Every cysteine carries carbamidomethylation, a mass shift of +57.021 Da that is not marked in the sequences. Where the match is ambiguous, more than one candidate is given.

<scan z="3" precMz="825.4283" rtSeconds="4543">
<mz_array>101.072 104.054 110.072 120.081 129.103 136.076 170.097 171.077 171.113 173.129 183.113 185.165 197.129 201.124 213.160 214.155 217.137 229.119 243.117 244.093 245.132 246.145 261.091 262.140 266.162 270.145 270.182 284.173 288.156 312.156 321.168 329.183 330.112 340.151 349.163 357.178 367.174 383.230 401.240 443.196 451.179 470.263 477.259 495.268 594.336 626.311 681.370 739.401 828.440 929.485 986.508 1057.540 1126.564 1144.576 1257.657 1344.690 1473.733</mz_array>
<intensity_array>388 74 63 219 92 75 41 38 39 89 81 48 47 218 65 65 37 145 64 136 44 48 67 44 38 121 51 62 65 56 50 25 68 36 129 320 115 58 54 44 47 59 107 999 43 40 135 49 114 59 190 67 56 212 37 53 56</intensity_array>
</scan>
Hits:
* LDQLSTVLMESISAGTFSVPGGHK (confidence 99%)
Modified residues: none
Mass error: +4.4 ppm
Backbone bonds with an ion: 15 of 23
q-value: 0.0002
Protein: Guanylate-binding protein 6-like protein (K9K3I0)
Taxon: Equus caballus
Ions assigned:
y5	495.268
Q immonium	101.072
b3	357.178
F immonium	120.081
a2	201.124
y12	1144.576
y10	986.508
b2	229.119
int DQ	244.093
y7	681.370
int PGGH	349.163
int STV-H2O	270.145
y8	828.440
y1-H2O	129.103
M immonium	104.054
int ME	261.091
y11	1057.540
int STV	288.156
int VL	213.160
H immonium	110.072
y2	284.173
b4	470.263
y9	929.485
y12-H2O	1126.564
y15	1473.733
int LSTV	401.240
y14	1344.690
b7-H2O	739.401
int VL-CO	185.165
int VP	197.129
int LM	245.132
y6	594.336
y2-H2O	266.162
y13	1257.657
int LM-CO	217.137
b3-NH3	340.151
a3	329.183

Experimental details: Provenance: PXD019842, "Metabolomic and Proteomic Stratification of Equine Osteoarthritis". This sample is of Equus caballus origin. Recorded for this sample: material: synovial fluid; extract: ProteoMiner depleted. Digestion was done with trypsin. Which instrument? Q Exactive.